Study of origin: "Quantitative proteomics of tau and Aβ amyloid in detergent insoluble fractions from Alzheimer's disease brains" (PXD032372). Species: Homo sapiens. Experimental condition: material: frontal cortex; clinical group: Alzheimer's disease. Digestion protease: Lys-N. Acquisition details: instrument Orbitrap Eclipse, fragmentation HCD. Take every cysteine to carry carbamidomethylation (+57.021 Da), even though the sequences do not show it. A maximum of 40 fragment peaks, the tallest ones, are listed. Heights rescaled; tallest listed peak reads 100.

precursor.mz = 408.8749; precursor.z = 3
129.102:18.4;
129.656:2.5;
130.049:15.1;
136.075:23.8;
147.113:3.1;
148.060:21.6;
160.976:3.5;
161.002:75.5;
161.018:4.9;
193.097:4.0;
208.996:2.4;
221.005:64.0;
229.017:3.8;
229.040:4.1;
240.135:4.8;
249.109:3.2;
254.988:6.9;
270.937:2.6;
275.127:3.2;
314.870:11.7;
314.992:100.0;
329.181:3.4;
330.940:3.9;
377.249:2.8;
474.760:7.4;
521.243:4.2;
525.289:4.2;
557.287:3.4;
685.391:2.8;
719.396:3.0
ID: KEAIDKAGYTE
Reliability: 99%
Mods: none | Molecular formula: C53H85N13O20 | Monoisotopic mass: 1223.6034 Da | Intensity explained: 19% | Cleavages seen: 5 of 10 | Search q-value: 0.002 | Protein match: Gamma-enolase (ENO2, P09104) | Observed mass: 1223.603 Da | Order not shown by the fragments: K1-A3, I4-D5, A7-Y9
Fragment annotation: 136.075 immonium Y | 148.060 y1 | 130.049 y1-H2O | 240.135 b2-H2O | 329.181 b3 | 557.287 b5 | 249.109 y2 | 685.391 b6